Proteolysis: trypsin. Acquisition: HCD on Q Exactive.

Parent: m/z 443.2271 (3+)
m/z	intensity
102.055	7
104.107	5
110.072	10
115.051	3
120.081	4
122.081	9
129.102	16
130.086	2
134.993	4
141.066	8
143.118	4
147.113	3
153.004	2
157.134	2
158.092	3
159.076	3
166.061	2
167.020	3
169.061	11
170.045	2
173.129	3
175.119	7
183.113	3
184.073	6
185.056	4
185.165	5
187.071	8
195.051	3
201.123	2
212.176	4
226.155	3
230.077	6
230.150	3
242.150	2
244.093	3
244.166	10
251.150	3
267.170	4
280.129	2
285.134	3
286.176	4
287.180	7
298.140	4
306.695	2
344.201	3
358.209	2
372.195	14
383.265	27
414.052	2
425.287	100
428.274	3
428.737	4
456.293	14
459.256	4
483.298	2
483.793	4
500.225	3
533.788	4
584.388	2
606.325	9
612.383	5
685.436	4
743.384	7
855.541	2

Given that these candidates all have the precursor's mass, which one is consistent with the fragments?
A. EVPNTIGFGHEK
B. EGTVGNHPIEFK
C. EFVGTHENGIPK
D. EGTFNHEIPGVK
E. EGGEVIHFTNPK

E

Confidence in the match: 99%
Peak labels: 147.113 (y(1)), 244.166 (y(2)), 358.209 (y(3)), 459.256 (y(4)), 606.325 (y(5)), 743.384 (y(6)), 372.195 (y(6)²⁺), 428.737 (y(7)²⁺), 187.071 (b(2)), 244.093 (b(3)), 129.102 (y(1)-H2O), 130.086 (y(1)-NH3), 226.155 (y(2)-H2O), 533.788 (y(9)-H2O²⁺), 169.061 (b(2)-H2O), 102.055 (a(1)), 159.076 (a(2)), 500.225 (int. HFTN), 110.072 (imm H), 120.081 (imm F)